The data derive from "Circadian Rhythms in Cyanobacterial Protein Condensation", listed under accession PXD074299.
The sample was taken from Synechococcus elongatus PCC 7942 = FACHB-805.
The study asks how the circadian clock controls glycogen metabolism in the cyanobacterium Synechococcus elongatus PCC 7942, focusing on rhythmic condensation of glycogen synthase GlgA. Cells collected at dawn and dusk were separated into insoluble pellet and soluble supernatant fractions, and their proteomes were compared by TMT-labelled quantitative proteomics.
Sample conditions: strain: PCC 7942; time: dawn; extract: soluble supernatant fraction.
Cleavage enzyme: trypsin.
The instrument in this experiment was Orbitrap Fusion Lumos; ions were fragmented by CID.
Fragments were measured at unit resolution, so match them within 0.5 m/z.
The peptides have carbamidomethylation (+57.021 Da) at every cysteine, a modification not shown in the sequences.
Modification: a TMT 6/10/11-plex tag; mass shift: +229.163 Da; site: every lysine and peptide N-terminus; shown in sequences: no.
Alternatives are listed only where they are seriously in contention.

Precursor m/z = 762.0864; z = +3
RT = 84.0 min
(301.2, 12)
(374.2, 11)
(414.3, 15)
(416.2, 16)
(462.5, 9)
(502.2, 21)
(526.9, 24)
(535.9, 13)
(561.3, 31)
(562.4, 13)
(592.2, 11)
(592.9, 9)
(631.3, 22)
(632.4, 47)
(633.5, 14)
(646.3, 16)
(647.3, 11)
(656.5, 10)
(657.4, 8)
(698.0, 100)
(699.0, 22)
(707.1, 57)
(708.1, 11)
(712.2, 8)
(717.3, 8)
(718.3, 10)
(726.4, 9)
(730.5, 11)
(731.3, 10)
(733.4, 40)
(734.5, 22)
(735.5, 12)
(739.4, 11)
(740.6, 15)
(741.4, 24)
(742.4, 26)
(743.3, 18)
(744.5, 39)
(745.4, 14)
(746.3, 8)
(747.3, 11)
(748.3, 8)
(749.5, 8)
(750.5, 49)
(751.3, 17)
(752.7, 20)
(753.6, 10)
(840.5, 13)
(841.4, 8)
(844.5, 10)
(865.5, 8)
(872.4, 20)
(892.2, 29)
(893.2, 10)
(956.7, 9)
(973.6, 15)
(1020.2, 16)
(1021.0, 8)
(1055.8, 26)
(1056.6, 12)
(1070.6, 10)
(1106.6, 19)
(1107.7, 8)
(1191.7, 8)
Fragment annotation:
374.2: y3 +QAR
502.2: y4 +Q
631.3: y5 +E
872.4: y7 +LQ
973.6: y8 +T
712.2: b4
840.5: b5 +Q
1070.6: b7 +TE
656.5: b9++ +LQ
707.1: b10++ +T
892.2: b13++ +LQE
1020.2: b15++ +QQ
1055.8: b16++ +A
741.4: y6-H2O
698.0: b10-H2O++
841.4: b5 isotope
Potential peptides:
1. LQQIQTELQTLQEQQAR (0.90)
Elemental formula: C94[13C]4H167N28[15N]O33
Theoretical neutral mass: 2283.2386 Da
Matched intensity: 34%
Backbone bonds with an ion: 10 of 16
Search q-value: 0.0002
Measured neutral mass: 2283.237 Da
Residues whose order the peaks leave open: L1-I4, T6-E7, L8-Q9, L11-Q12